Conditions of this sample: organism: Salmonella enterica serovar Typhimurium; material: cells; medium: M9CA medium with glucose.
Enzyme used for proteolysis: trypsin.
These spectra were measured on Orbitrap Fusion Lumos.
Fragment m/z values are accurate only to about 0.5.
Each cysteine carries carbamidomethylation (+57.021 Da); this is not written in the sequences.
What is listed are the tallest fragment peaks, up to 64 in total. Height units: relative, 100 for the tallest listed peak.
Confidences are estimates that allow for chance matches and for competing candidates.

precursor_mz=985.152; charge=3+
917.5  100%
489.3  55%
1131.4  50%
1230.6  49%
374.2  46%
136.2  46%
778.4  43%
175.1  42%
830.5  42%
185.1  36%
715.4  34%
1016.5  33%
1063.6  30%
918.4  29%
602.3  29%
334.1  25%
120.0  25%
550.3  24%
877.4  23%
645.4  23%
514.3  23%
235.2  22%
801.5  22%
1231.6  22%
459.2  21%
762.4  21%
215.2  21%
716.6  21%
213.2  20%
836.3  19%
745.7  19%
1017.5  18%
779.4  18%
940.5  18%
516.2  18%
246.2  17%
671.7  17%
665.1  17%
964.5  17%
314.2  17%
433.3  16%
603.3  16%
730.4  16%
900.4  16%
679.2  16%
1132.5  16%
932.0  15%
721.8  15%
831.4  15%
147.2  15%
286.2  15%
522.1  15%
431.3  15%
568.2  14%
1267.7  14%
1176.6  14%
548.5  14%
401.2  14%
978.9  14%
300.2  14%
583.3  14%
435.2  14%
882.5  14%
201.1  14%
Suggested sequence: VLDDTM(diox)AVADILTSM(ox)VVDVSDLLDQAR 85%
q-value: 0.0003 | Precursor neutral mass: 2952.434 Da | Stretches of unproven order: V1-L2, D3-A7, A9-D10, L12-V16
Peak assignments:
917.5  100% y8
489.3  55% y4
1131.4  50% y10
1230.6  49% y11
374.2  46% y3
136.2  46% unknown
778.4  43% b7
175.1  42% y1
830.5  42% y7
185.1  36% a2
715.4  34% y6
1016.5  33% y9
1063.6  30% b10
918.4  29% y8 M+1
602.3  29% y5
334.1  25% unknown
120.0  25% unknown
550.3  24% unknown
877.4  23% b8
645.4  23% unknown
514.3  23% unknown
235.2  22% unknown
801.5  22% unknown
1231.6  22% y11 M+1
459.2  21% y8^2+
762.4  21% unknown
215.2  21% unknown
716.6  21% y6 M+1
213.2  20% b2
836.3  19% unknown
745.7  19% unknown
1017.5  18% y9 M+1
779.4  18% b7 M+1
940.5  18% unknown
516.2  18% a5
246.2  17% y2
671.7  17% unknown
665.1  17% unknown
964.5  17% unknown
314.2  17% unknown
433.3  16% unknown
603.3  16% unknown
730.4  16% unknown
900.4  16% unknown
679.2  16% unknown
1132.5  16% y10 M+1
932.0  15% unknown
721.8  15% unknown
831.4  15% y7 M+1
147.2  15% unknown
286.2  15% unknown
522.1  15% unknown
431.3  15% unknown
568.2  14% unknown
1267.7  14% unknown
1176.6  14% b11
548.5  14% unknown
401.2  14% unknown
978.9  14% unknown
300.2  14% a3
583.3  14% unknown
435.2  14% unknown
882.5  14% unknown
201.1  14% unknown